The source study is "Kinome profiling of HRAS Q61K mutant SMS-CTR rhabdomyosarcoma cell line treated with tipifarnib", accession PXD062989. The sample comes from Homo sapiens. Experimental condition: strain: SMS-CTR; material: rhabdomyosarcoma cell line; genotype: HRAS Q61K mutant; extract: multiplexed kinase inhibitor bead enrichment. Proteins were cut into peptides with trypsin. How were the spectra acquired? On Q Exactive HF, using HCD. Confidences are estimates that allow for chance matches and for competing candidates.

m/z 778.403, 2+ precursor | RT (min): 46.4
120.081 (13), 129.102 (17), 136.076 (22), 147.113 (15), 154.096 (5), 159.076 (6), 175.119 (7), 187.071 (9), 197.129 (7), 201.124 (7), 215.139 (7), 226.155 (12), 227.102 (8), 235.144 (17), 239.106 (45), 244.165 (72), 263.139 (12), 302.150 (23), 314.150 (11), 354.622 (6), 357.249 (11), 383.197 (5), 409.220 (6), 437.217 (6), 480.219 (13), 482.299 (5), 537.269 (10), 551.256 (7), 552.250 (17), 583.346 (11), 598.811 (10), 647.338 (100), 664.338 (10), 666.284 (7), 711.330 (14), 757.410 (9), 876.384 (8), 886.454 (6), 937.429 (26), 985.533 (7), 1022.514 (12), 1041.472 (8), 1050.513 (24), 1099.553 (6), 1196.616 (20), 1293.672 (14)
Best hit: VYPPNVESSPELPK [confident]
Modified residues: none; Elemental formula: C71H110N16O23; Monoisotopic mass: 1554.7930 Da; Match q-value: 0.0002; Protein's organism: Homo sapiens; Precursor neutral mass: 1554.791 Da; Cleavage: one end was not made by the enzyme; Order not shown by the fragments: V1-Y2, N5-V6, P10-E11
Ions assigned: y(1)-H2O (129.10), Imm-Y (136.08), y(1) (147.11), y(2)-H2O (226.16), int(PE) (227.10), a(2) (235.14), y(2) (244.17), b(2) (263.14), y(3) (357.25), int(PPNVE) (537.27), y(5) (583.35), y(11)(2+) (598.81), y(12)(2+) (647.34), y(7) (757.41), y(8) (886.45), y(10) (1099.55), y(11) (1196.62), y(12) (1293.67)